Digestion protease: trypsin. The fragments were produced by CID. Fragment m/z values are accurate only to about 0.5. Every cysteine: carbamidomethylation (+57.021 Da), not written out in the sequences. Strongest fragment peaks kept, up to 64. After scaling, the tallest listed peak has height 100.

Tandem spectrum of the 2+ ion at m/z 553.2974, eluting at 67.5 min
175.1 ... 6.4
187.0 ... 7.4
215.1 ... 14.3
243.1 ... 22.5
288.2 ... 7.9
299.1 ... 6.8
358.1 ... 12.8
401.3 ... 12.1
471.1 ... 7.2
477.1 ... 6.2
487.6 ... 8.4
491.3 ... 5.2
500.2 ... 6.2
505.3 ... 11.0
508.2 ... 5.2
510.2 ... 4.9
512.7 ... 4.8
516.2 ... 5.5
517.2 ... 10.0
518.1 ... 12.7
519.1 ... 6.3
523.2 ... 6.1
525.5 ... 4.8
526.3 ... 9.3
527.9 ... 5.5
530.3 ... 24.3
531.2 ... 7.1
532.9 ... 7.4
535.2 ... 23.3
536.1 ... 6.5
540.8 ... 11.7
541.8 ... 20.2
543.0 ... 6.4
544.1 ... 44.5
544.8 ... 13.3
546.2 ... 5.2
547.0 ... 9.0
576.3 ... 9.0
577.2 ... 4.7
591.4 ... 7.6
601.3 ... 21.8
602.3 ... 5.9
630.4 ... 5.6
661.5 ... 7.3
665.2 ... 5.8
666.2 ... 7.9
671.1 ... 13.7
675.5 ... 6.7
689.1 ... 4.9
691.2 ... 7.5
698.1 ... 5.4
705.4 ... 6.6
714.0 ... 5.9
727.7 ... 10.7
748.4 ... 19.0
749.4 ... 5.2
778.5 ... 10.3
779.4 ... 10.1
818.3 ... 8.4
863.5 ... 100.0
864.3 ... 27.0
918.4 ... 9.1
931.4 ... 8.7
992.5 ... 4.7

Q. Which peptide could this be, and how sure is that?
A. LEDFAELLR, probability 0.99

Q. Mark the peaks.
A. y1 175.1; a2 215.1; b2 243.1; y2 288.2; b3 358.1; y3 401.3; b4 505.3; y4 530.3; y4 isotope 531.2; precursor-H2O^2+ 544.1; b5 576.3; y5 601.3; y5 isotope 602.3; b6 705.4; y6 748.4; y6 isotope 749.4; b7 818.3; y7 863.5; y7 isotope 864.3; b8 931.4; y8 992.5

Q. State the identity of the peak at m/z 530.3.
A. The annotation at m/z 530.3 is y4, which stands for the last 4 residues (ELLR), charge 1+.

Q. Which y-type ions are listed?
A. y1, y2, y3, y4, y5, y6, y7 and y8.